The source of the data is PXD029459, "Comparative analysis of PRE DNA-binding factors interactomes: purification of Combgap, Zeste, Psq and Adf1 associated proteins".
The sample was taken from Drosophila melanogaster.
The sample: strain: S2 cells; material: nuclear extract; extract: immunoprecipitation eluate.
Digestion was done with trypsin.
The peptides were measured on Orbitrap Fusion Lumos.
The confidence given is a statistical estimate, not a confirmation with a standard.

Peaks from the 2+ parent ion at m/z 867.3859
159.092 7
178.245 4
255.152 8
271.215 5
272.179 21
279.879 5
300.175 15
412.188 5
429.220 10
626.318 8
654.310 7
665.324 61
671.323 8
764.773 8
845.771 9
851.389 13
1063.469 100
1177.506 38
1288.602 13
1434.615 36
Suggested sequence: WLEQNPDADPEEYK
Estimated confidence: probable, 90%
Close rivals: nothing close
Elemental formula: C77H108N18O28 | Intensity explained: 81% | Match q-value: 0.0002 | Observed mass: 1732.757 Da
Fragment matches:
immonium W	159.09
a2	272.18
b2	300.18
b3	429.22
y5	665.32
b5	671.32
y7	851.39
y9	1063.47
y10	1177.51
y12	1434.62